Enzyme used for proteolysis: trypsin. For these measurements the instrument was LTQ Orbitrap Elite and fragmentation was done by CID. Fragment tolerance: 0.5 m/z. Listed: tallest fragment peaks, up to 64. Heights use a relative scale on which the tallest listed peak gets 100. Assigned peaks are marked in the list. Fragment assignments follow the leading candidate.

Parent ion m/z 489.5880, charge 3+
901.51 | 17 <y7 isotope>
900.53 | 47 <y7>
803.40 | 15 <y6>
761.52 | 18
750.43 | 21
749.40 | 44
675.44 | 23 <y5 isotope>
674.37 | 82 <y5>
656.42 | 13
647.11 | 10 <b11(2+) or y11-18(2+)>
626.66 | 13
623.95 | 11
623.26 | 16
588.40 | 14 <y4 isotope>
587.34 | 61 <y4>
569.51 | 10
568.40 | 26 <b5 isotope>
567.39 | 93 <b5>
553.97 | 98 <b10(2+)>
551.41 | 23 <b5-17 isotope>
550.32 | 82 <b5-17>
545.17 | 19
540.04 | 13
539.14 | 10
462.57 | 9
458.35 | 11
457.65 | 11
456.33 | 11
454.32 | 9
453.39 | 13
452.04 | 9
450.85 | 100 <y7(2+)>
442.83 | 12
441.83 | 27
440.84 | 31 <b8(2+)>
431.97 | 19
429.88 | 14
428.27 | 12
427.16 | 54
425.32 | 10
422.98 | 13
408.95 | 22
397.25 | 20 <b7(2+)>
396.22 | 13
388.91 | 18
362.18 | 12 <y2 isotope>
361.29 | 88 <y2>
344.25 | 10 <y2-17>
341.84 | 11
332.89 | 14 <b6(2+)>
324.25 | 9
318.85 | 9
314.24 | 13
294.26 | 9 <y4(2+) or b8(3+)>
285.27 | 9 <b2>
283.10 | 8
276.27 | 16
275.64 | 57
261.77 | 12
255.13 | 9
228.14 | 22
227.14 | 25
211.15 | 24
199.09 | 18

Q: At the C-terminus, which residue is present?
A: Arginine (R)

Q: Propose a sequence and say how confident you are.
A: RKPGQPESPEWR 99%